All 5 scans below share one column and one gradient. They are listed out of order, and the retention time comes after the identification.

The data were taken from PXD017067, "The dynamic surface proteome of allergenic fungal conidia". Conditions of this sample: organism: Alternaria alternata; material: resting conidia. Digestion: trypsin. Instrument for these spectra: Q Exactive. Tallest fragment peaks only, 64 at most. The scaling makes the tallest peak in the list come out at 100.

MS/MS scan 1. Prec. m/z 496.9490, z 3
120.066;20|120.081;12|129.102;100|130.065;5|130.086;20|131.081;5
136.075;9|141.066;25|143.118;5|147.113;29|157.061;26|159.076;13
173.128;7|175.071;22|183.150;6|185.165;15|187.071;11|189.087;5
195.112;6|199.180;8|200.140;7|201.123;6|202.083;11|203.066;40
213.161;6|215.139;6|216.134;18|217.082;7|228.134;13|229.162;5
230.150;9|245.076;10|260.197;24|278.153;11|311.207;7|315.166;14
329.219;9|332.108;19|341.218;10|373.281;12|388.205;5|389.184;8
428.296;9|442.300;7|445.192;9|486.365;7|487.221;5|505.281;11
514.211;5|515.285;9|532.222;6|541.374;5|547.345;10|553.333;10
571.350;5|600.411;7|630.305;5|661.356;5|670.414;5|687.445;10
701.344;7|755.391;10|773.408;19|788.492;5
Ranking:
* ADTKGLDTSNLIIK (99%)
Fragment assignments:
| m/z | ion |
|---|---|
| 129.102 | y1-H2O |
| 130.086 | y1-NH3 |
| 147.113 | y1 |
| 159.076 | a2 |
| 187.071 | b2 |
| 260.197 | y2 |
| 373.281 | y3 |
| 486.365 | y4 |
| 600.411 | y5 |
| 670.414 | y6-NH3 |
| 687.445 | y6 |
| 701.344 | b7 |
| 788.492 | y7 |
RT (min): 29.6

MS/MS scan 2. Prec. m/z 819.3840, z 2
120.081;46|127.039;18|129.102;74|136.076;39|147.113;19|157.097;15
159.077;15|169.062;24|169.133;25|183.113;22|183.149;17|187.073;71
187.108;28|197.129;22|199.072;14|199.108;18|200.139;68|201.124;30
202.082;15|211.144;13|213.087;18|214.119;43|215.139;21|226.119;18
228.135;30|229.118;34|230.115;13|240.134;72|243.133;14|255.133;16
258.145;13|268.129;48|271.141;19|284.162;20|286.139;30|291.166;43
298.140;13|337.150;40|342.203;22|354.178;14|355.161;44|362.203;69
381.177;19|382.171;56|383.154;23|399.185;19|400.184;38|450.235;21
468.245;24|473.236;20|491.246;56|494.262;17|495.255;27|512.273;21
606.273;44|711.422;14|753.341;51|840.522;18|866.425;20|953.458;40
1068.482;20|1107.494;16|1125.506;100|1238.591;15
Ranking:
* EGVNIGDSLFDEAGSK (99%)
Fragment assignments:
| m/z | ion |
|---|---|
| 120.081 | immonium F |
| 129.102 | y1-H2O |
| 147.113 | y1 |
| 157.097 | int(GV) |
| 159.077 | a2 |
| 169.062 | b2-H2O |
| 183.113 | int(SL-H2O) |
| 187.073 | b2 |
| 200.139 | int(NI-CO) |
| 201.124 | int(SL) |
| 214.119 | int(VN) |
| 228.135 | int(NI) |
| 258.145 | a3 |
| 268.129 | b3-H2O |
| 271.141 | int(GVN) |
| 286.139 | b3 |
| 291.166 | y3 |
| 362.203 | y4 |
| 382.171 | b4-H2O |
| 383.154 | b4-NH3 |
| 400.184 | b4 |
| 473.236 | y5-H2O |
| 491.246 | y5 |
| 495.255 | b5-H2O |
| 606.273 | y6 |
| 753.341 | y7 |
| 866.425 | y8 |
| 953.458 | y9 |
| 1068.482 | y10 |
| 1107.494 | y11-H2O |
| 1125.506 | y11 |
| 1238.591 | y12 |
RT (min): 40.3

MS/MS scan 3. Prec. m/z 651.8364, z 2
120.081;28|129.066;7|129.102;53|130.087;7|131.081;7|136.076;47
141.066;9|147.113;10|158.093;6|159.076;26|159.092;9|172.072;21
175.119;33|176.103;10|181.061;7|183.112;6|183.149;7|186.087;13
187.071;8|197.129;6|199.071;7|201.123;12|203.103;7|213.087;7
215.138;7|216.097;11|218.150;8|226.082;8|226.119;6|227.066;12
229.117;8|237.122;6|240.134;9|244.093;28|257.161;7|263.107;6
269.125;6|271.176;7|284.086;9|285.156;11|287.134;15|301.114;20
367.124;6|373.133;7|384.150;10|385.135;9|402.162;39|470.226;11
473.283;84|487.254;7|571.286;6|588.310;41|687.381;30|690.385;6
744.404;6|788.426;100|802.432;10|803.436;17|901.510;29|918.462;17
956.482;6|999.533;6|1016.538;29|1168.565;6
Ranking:
* TGQDITVDGGALR (99%)
Fragment assignments:
| m/z | ion |
|---|---|
| 129.066 | int(GA) |
| 131.081 | a2 |
| 141.066 | b2-H2O |
| 158.093 | y1-NH3 |
| 159.076 | b2 |
| 175.119 | y1 |
| 183.112 | int(TV-H2O) |
| 186.087 | int(GQ) |
| 197.129 | int(IT-H2O) |
| 201.123 | int(TV) |
| 215.138 | int(IT) |
| 216.097 | int(QD-CO) |
| 229.117 | int(DI) |
| 244.093 | int(QD) |
| 269.125 | b3-H2O |
| 271.176 | y2-NH3 |
| 287.134 | b3 |
| 301.114 | int(GQD) |
| 384.150 | b4-H2O |
| 385.135 | b4-NH3 |
| 402.162 | b4 |
| 473.283 | y5 |
| 571.286 | y6-NH3 |
| 588.310 | y6 |
| 687.381 | y7 |
| 788.426 | y8 |
| 901.510 | y9 |
| 1016.538 | y10 |
RT (min): 24.8

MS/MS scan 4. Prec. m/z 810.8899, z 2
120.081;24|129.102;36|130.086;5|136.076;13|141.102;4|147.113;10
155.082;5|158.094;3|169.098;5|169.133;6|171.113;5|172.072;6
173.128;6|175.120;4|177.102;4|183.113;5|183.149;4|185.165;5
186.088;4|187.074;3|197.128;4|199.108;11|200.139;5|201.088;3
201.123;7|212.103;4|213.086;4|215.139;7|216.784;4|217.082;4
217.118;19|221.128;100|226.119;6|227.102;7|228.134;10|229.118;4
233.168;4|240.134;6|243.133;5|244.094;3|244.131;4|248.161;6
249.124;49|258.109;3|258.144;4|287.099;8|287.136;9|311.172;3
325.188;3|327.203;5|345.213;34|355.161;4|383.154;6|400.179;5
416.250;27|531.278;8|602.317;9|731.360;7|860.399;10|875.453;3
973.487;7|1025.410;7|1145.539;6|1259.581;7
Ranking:
* TFINGDIEEADAPTK (99%)
Fragment assignments:
| m/z | ion |
|---|---|
| 120.081 | immonium F |
| 129.102 | y1-H2O |
| 130.086 | y1-NH3 |
| 141.102 | int(AP-CO) |
| 147.113 | y1 |
| 169.098 | int(AP) |
| 171.113 | int(PT-CO) |
| 172.072 | int(NG) |
| 199.108 | int(PT) |
| 200.139 | int(IN-CO) |
| 201.088 | int(EA) |
| 201.123 | int(DI-CO) |
| 215.139 | int(IE-CO) |
| 221.128 | a2 |
| 228.134 | int(IN) |
| 229.118 | int(DI) |
| 243.133 | int(IE) |
| 248.161 | y2 |
| 249.124 | b2 |
| 258.109 | int(ADA) |
| 287.099 | int(NGD) |
| 327.203 | y3-H2O |
| 345.213 | y3 |
| 355.161 | int(ADAP) |
| 416.250 | y4 |
| 531.278 | y5 |
| 602.317 | y6 |
| 731.360 | y7 |
| 860.399 | y8 |
| 973.487 | y9 |
| 1145.539 | y11 |
| 1259.581 | y12 |
RT (min): 32.6

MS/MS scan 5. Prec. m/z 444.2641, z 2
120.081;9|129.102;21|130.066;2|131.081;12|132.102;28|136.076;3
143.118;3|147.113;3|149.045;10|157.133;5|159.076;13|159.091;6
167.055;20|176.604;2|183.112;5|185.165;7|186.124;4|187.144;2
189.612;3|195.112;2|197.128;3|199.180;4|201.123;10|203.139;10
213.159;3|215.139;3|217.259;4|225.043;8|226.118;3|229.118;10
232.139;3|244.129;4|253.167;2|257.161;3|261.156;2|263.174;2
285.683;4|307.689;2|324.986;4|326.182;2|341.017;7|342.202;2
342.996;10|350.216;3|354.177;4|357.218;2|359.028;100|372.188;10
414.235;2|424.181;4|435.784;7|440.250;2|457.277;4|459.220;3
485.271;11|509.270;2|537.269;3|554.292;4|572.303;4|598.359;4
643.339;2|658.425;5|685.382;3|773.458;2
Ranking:
* AGKDLISAL (99%)
Fragment assignments:
| m/z | ion |
|---|---|
| 132.102 | y1 |
| 203.139 | y2 |
| 257.161 | b3 |
| 354.177 | b4-H2O |
| 372.188 | b4 |
| 457.277 | a5 |
| 485.271 | b5 |
| 598.359 | b6 |
| 685.382 | b7 |
RT (min): 33.5